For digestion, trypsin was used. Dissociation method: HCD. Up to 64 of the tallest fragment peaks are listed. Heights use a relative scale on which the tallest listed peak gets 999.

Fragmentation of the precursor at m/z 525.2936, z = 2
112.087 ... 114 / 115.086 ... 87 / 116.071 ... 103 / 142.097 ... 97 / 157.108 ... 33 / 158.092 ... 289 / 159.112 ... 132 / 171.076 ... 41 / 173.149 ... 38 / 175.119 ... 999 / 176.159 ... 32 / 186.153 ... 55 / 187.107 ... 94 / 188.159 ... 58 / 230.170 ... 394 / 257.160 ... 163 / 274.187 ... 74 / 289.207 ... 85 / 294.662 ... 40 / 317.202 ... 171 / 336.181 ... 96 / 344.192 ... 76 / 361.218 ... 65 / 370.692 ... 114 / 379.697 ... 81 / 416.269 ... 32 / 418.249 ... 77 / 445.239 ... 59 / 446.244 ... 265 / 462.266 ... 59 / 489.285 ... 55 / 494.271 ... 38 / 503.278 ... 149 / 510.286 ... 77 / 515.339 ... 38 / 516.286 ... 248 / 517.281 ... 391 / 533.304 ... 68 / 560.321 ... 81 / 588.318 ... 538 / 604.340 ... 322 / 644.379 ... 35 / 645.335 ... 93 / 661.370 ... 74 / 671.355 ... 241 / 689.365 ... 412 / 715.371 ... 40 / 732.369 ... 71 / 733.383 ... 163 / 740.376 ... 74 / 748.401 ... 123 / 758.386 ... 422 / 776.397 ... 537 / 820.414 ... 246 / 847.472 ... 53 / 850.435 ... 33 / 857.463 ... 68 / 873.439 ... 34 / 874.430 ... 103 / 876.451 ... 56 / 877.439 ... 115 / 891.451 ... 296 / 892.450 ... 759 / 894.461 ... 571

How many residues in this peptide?
Peptide length = 8 residues.

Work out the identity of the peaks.
* 175.119 = y(1)
* 274.187 = y(2)
* 361.218 = y(3)
* 462.266 = y(4)
* 533.304 = y(5)
* 604.340 = y(6)
* 733.383 = y(7)
* 317.202 = b(1)
* 446.244 = b(2)
* 517.281 = b(3)
* 588.318 = b(4)
* 689.365 = b(5)
* 776.397 = b(6)
* 157.108 = y(1)-H2O
* 158.092 = y(1)-NH3
* 257.160 = y(2)-NH3
* 344.192 = y(3)-NH3
* 445.239 = y(4)-NH3
* 715.371 = y(7)-H2O
* 671.355 = b(5)-H2O
* 758.386 = b(6)-H2O
* 857.463 = b(7)-H2O
* 289.207 = a(1)
* 418.249 = a(2)
* 489.285 = a(3)
* 560.321 = a(4)
* 661.370 = a(5)
* 748.401 = a(6)
* 516.286 = precursor-H2O++
* 159.112 = int. SV-CO
* 187.107 = int. SV
* 112.087 = imm R-NH3
* 230.170 = whole tag

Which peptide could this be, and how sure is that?
* (+229.16)-SEAATSVR (prob. 0.99)